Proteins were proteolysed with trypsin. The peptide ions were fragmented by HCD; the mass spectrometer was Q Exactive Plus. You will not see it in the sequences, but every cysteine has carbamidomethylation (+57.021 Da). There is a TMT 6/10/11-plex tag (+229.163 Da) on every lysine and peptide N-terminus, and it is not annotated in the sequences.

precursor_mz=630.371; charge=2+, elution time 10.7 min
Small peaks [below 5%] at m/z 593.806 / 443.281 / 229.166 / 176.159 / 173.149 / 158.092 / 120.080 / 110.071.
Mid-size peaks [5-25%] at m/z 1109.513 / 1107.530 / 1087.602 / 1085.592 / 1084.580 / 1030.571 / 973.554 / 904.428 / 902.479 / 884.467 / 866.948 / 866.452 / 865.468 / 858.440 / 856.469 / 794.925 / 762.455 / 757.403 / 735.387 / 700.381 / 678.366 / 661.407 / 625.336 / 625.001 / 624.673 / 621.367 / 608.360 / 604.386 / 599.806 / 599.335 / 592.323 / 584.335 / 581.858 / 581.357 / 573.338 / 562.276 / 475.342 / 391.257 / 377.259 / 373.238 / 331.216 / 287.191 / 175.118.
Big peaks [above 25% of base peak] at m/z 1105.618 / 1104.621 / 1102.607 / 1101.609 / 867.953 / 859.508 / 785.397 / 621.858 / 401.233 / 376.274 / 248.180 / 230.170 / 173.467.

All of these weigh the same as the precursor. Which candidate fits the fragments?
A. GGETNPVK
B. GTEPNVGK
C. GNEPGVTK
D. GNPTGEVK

Candidate D.

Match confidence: 0.99
Annotation: y1 = 376.274, y2 = 475.342, y3 = 604.386, y4 = 661.407, y5 = 762.455, y6 = 859.508, y7 = 973.554, b1 = 287.191, b2 = 401.233, b4 = 599.335, b6 = 785.397, b7 = 884.467, b7-H2O = 866.452, a2 = 373.238, a6 = 757.403, a7 = 856.469, precursor-H2O++ = 621.367, precursor-NH3++ = 621.858, whole tag = 230.170